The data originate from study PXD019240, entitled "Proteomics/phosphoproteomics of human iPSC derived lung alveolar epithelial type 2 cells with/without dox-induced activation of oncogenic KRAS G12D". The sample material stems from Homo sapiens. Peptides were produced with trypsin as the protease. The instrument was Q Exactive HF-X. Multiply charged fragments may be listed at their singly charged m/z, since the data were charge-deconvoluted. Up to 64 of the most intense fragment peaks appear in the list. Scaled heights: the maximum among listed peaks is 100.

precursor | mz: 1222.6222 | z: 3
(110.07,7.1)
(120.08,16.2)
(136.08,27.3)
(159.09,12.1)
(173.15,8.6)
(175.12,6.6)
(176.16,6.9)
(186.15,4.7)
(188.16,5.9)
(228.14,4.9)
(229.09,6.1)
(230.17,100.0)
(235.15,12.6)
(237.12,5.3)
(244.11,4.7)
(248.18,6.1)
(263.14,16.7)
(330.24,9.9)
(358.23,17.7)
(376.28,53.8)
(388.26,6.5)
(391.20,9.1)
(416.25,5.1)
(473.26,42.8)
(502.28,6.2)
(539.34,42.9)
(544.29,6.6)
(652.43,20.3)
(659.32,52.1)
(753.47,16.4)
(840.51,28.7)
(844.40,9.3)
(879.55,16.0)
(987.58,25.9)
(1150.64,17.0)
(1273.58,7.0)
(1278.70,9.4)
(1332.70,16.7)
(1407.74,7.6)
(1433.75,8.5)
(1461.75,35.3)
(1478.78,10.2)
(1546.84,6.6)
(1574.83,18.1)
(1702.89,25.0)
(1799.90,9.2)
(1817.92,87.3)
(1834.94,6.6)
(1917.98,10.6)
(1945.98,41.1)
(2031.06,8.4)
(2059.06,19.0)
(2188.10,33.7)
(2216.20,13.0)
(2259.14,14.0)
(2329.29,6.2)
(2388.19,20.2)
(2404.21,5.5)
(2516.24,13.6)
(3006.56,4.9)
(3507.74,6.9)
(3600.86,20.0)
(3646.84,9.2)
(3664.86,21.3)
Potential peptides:
- (+229.16)-QDADGQMK(+229.16)ELQDQLEAEQYFSTLYK(+229.16) (0.99)
Calculated mass: 3664.8539 Da; Mass error: -2.5 ppm; Matched intensity: 78%; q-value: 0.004; Protein match: Rho-associated protein kinase 2 (ROCK2, O75116); Position in protein: 853-877; Observed mass: 3664.845 Da; Order taken from the database: G5-Q6, M7-K8
Annotated peaks:
imm(F): 120.08
imm(Y): 136.08
whole tag: 230.17
a1: 330.24
b1: 358.23
y1: 376.28
b2: 473.26
y2: 539.34
b3: 544.29
y3: 652.43
b4: 659.32
y4: 753.47
y5: 840.51
b6: 844.40
y6: 987.58
y7: 1150.64
y8: 1278.70
b8: 1332.70
y9: 1407.74
a9: 1433.75
b9: 1461.75
y10: 1478.78
a10: 1546.84
b10: 1574.83
b11: 1702.89
b12-H2O: 1799.90
b12: 1817.92
a13: 1917.98
b13: 1945.98
a14: 2031.06
b14: 2059.06
b15: 2188.10
b16: 2259.14
b17: 2388.19
b18: 2516.24